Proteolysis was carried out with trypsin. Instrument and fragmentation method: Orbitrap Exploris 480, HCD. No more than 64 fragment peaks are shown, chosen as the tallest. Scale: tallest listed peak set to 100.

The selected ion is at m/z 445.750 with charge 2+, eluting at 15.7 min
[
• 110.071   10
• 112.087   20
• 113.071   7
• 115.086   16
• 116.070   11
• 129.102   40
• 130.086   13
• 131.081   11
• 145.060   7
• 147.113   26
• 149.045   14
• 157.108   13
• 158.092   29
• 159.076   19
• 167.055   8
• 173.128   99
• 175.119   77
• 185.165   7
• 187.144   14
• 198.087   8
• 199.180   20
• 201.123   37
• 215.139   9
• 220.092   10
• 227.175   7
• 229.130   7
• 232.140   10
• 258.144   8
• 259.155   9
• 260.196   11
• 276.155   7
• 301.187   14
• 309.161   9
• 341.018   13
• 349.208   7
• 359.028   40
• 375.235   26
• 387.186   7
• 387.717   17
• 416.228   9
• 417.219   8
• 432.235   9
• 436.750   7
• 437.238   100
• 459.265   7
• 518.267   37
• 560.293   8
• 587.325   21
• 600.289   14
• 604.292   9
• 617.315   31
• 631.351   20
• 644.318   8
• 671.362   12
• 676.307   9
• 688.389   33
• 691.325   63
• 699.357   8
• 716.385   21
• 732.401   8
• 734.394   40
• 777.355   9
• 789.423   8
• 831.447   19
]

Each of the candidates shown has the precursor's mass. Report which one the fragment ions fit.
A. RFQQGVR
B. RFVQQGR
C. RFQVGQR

RFQQGVR, candidate A. Matching the b and y ions to the spectrum gives 9 for A, 5 for B and 6 for C.

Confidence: 99%
Peaks accounted for: 437.238 -> prec-NH3++ | 175.119 -> y1 | 734.394 -> y6 | 688.389 -> a6 | 617.315 -> b5 | 158.092 -> y1-NH3 | 716.385 -> b6 | 587.325 -> y5 | 112.087 -> imm R-NH3 | 600.289 -> b5-NH3 | 157.108 -> y1-H2O | 309.161 -> b5++ | 432.235 -> b3 | 699.357 -> b6-NH3 | 560.293 -> b4 | 436.750 -> prec-H2O++ | 459.265 -> y4